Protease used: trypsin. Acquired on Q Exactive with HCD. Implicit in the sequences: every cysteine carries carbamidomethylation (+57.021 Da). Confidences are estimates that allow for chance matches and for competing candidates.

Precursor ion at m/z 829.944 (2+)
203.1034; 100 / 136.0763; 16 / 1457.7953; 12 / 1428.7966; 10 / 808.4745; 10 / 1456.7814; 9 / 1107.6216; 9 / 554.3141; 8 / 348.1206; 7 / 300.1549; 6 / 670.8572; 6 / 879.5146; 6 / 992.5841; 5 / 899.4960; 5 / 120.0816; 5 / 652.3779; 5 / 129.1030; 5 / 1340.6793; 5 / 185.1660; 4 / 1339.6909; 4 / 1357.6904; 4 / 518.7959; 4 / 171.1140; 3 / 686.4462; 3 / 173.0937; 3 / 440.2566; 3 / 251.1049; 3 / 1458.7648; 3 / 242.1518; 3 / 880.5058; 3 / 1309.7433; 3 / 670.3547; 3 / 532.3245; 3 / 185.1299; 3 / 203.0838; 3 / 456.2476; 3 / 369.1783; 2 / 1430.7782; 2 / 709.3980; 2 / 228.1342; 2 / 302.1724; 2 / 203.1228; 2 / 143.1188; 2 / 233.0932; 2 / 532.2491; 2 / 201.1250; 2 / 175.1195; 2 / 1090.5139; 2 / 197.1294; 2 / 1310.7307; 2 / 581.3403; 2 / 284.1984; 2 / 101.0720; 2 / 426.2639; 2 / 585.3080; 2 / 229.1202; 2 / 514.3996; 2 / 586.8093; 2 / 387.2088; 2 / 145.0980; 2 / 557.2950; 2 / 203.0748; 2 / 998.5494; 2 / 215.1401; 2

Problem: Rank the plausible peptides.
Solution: APERVVGVALDYSVPS, 99%

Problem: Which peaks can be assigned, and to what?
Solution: y2 at 203.10; Imm-Y at 136.08; b14 iso1 at 1457.80; a14 at 1428.80; b8 at 808.47; b14 at 1456.78; b11 at 1107.62; b11^2 at 554.31; int ALD at 300.15; b13-17^2 at 670.86; b9 at 879.51; b10 at 992.58; b6 at 652.38; b13-17 at 1340.68; b13-18 at 1339.69; int VA at 171.11; b9^2 at 440.26; int YS at 251.10; b13-18^2 at 670.35; int AL at 185.13; b7 at 709.40; int GVA at 228.13; y3 at 302.17; int VA-28 at 143.12; int YS-18 at 233.09; int LD-28 at 201.13; int VP at 197.13; int PERVV at 581.34; int VAL at 284.20; int LD at 229.12

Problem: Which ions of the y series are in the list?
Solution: y2 and y3.

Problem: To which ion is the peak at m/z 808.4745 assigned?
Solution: The ion b8 accounts for m/z 808.4745: the first 8 residues (APERVVGV), charge 1+.